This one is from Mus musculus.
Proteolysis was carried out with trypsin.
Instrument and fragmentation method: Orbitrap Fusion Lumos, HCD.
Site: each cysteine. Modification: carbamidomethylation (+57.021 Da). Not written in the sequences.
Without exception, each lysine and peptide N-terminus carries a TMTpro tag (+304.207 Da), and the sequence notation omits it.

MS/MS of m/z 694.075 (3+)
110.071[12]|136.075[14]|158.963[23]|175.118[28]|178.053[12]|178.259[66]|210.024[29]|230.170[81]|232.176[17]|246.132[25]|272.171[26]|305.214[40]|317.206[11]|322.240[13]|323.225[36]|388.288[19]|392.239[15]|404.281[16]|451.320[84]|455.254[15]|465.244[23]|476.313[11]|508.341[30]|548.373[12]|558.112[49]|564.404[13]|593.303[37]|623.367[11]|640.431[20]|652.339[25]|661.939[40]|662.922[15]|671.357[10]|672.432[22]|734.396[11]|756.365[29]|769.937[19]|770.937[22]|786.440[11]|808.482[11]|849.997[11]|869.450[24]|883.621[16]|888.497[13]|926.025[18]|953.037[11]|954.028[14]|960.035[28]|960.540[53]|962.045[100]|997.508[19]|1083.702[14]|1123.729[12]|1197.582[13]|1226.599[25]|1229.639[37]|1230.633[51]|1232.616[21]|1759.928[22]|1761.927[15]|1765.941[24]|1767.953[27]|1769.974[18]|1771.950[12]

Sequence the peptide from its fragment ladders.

The precursor ion (m/z 694.075, charge 3+) has a neutral mass of 2079.203 Da.

Take water plus a proton (19.018) as the start and read the y series from the C-terminus:
y1 451.320: +432.302 = K(+304.21)
y2 883.621: +432.301 = K(+304.21)
y4 1083.702: +200.081 = tentatively A + E, order unknown
The last y ion falls 996.51 short of MH+, which corresponds to an unresolved gap

b series, reading in from the N-terminus, initial value a proton (1.007):
b1 465.244: +464.237 = C(+57.02) with the terminal +304.21
b2 593.303: +128.059 = Q
b3 756.365: +163.062 = Y
b4 869.450: +113.085 = L/I
b5 997.508: +128.058 = Q
b7 1197.582: +200.074 = tentatively A + E, order unknown
Subtracting water and the last b ion from MH+: 864.62 = maybe K(+304.21) + K(+304.21)

Result: CQYLQ[200.074 Da]KK, incomplete where a mass is shown. L = Leu or Ile.

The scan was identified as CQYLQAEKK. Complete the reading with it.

- AE: calculated 200.080, observed 200.074
Whole peptide: calculated 2079.197 Da, measured 2079.203.

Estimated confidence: 99%
Identified fragments:
m/z 136.075: Imm-Y
m/z 305.214: whole tag
m/z 451.320: y1
m/z 465.244: b1
m/z 593.303: b2
m/z 662.922: y6^2
m/z 756.365: b3
m/z 808.482: y8^2
m/z 869.450: b4
m/z 883.621: y2
m/z 997.508: b5
m/z 1083.702: y4
m/z 1197.582: b7